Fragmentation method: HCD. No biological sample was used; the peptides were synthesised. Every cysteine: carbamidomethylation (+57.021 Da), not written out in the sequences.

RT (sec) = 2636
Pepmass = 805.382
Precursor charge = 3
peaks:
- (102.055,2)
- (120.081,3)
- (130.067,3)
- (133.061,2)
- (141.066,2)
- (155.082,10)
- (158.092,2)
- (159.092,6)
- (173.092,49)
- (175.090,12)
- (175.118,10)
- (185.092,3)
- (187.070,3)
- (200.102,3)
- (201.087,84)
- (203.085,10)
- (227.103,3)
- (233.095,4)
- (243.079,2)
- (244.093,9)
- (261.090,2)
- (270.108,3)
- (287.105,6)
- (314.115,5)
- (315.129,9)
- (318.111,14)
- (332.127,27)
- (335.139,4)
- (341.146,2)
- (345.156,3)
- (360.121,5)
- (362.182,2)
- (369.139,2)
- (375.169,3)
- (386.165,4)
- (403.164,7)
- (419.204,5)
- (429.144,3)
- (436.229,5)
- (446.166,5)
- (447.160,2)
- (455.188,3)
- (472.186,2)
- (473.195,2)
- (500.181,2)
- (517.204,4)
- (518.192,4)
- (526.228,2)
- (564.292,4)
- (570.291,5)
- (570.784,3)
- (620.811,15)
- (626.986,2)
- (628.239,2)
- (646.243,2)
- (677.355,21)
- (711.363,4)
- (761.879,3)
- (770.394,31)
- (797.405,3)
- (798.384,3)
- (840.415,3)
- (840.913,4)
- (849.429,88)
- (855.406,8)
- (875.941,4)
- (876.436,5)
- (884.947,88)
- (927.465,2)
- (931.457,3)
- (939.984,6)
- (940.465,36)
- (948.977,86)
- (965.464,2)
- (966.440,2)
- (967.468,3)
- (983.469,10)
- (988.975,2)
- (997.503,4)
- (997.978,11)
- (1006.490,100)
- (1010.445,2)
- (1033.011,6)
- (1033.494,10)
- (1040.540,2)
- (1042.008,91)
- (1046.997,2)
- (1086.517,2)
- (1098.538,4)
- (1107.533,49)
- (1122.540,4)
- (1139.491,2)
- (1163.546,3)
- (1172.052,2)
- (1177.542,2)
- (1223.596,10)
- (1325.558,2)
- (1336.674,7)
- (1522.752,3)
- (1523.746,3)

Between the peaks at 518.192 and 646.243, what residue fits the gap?
It works out to 128.051, which fits glutamine (Q) (residue mass 128.059).

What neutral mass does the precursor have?
2413.124 Da, i.e. (m/z − 1.00728) × 3.

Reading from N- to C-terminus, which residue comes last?
Arginine, symbol R.

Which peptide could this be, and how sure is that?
{"AEMADQASAWLTRQGSFQGGFR": "99%"}

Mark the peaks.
{"y1+ +R": 175.118, "y4+ +GGF": 436.229, "y5+ +Q": 564.292, "y6+ +F": 711.363, "y7+ +S": 798.384, "y8+ +G": 855.406, "y9+ +Q": 983.469, "y10++ +R": 570.291, "y11++ +T": 620.811, "y12++ +L": 677.355, "y13++ +W": 770.394, "y15++ +SA": 849.429, "y16++ +A": 884.947, "y17++ +Q": 948.977, "y18++ +D": 1006.490, "y19++ +A": 1042.008, "y20++ +M": 1107.533, "y21++ +E": 1172.052, "b2+ +AE": 201.087, "b3+ +M": 332.127, "b4+ +A": 403.164, "b5+ +D": 518.192, "b6+ +Q": 646.243, "y1-NH3+": 158.092, "y3-NH3+": 362.182, "y4-NH3+": 419.204, "y9-H2O+": 965.464, "y9-NH3+": 966.440, "y10-NH3+": 1122.540, "y11-NH3+": 1223.596, "y12-NH3+": 1336.674, "y13-NH3+": 1522.752, "y13-NH3++": 761.879, "y14-NH3++": 797.405, "y15-H2O++": 840.415, "y15-NH3++": 840.913, "y16-H2O++": 875.941, "y16-NH3++": 876.436, "y17-NH3++": 940.465, "y18-NH3++": 997.978, "y19-H2O++": 1033.011, "y19-NH3++": 1033.494, "y21-NH3++": 1163.546, "b3-H2O+": 314.115, "b5-H2O+": 500.181, "b6-H2O+": 628.239, "a2+": 173.092, "a4+": 375.169, "int(MA-CO)": 175.090, "int(AD)": 187.070, "int(QA)": 200.102, "int(MA)": 203.085, "int(EM-CO)": 233.095, "int(EM-H2O)": 243.079, "int(DQ)": 244.093, "int(EM)": 261.090, "int(ADQ)": 315.129, "int(MAD)": 318.111, "int(SAW)": 345.156, "int(ADQA)": 386.165, "E immonium": 102.055, "F immonium": 120.081, "W immonium": 159.092, "y13-NH3+ 13C": 1523.746}

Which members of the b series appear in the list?
b2, b3, b4, b5 and b6.

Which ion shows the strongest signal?
Ion y18++ is the peak at m/z 1006.490: the last 18 residues (DQASAWLTRQGSFQGGFR), charge 2+.

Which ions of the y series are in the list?
y1, y4, y5, y6, y7, y8, y9, y10, y11, y12, y13, y15, y16, y17, y18, y19, y20 and y21.